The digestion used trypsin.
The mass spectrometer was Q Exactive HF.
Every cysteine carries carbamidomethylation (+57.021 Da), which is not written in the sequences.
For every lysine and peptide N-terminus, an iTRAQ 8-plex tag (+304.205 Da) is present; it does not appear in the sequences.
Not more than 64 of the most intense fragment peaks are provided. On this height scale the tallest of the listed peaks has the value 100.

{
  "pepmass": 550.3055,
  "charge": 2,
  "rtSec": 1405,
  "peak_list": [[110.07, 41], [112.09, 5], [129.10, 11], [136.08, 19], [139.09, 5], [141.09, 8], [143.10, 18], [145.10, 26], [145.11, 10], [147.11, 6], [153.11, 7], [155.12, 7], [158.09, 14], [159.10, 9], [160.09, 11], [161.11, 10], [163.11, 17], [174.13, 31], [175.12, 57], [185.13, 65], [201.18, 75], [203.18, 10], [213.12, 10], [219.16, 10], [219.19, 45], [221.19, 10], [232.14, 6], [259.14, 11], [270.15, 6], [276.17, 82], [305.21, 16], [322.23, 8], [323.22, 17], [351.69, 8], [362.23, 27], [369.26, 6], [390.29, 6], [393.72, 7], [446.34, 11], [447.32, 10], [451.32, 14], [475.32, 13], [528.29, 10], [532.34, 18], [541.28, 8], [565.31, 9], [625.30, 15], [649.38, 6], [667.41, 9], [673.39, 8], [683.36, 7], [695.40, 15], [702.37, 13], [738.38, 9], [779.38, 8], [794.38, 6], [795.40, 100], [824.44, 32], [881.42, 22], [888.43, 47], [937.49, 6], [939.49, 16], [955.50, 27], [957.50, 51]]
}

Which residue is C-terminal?
Arginine (R)

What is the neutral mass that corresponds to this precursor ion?
By the relation M = (m/z − 1.00728) × 2, M is 1098.596 Da.

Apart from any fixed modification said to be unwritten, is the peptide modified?
None to report.

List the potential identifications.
{"GLGYETR": "high"}

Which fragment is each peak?
112.09 is imm R-NH3, 136.08 is imm Y, 158.09 is y1-NH3+, 175.12 is y1+, 259.14 is y2-NH3+, 276.17 is y2+, 362.23 is b1+, 447.32 is a2+, 475.32 is b2+, 532.34 is b3+, 625.30 is y5+, 667.41 is a4+, 695.40 is b4+, 738.38 is y6+, 824.44 is b5+

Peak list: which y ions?
y1, y2, y5 and y6.

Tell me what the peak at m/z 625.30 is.
The ion y5+ accounts for m/z 625.30: the last 5 residues (GYETR), charge 1+.